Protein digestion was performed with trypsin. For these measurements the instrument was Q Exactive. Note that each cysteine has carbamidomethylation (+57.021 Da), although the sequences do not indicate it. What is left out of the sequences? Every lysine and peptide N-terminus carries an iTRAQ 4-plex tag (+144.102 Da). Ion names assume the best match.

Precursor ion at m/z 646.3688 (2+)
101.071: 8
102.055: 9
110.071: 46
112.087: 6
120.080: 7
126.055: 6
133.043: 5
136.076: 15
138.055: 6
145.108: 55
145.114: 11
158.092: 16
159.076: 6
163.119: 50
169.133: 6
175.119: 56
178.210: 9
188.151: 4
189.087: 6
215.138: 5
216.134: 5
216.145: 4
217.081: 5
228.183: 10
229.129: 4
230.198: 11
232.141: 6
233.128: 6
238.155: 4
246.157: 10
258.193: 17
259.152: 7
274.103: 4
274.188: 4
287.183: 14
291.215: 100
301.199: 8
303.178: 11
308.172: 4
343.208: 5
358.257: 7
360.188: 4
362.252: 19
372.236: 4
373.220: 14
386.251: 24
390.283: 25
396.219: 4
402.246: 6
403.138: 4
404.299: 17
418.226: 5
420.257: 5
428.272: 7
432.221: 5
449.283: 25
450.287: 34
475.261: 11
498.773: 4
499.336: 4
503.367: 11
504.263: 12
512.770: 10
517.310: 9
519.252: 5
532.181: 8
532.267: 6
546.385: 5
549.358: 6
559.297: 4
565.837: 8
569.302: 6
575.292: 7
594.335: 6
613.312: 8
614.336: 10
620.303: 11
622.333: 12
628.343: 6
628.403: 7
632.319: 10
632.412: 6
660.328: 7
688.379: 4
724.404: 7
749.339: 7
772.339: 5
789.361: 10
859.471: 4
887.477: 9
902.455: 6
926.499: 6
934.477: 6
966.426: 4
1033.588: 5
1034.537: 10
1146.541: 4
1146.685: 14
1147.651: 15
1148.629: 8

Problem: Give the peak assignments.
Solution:
291.22 y1
390.28 y2
503.37 y3
632.41 y4
1034.54 y7
258.19 b1
418.23 b2
532.27 b3
660.33 b4
789.36 b5
902.46 b6
274.19 y1-17
772.34 b5-17
230.20 a1
504.26 a3
403.14 int. CNQ
532.18 int. CNQE
101.07 imm(Q)
102.06 imm(E)
133.04 imm(C(cam))
145.11 cleaved tag

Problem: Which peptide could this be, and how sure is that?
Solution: ICNQEIVK (confidence 99%)